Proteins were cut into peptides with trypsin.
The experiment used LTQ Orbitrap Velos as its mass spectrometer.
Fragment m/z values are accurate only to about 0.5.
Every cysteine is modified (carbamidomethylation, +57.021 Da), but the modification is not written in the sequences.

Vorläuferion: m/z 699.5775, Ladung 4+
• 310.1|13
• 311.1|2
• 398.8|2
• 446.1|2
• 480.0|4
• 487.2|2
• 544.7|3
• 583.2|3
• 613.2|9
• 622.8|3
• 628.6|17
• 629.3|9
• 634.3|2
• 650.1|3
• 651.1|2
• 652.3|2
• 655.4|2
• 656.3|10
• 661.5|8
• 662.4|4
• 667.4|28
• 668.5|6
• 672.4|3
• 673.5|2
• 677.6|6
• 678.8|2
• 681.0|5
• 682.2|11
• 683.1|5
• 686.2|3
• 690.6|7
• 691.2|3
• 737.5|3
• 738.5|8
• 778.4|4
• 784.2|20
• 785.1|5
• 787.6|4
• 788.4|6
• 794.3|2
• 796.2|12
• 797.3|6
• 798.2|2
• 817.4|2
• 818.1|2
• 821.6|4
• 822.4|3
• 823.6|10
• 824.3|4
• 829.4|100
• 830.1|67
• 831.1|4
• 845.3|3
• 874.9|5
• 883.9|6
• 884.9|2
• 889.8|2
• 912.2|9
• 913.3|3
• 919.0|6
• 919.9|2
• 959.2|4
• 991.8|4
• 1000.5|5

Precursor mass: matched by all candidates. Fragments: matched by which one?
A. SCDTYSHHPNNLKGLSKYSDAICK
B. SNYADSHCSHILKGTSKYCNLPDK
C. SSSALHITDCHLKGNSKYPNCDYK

C, i.e. SSSALHITDCHLKGNSKYPNCDYK. Matched b and y ions by option: 3 for A, 6 for B and 24 for C.

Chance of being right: 0.99
Ions assigned:
b22^3	829.4
b18^3	667.4
y19^3	784.2
y15^3	628.6
y2	310.1
y6	796.2
y5-17	682.2
b9	912.2
b17^3	613.2
y18^3	738.5
y5-17 13C	683.1
y7	959.2
b6	583.2
b9 13C	913.3
b5	446.1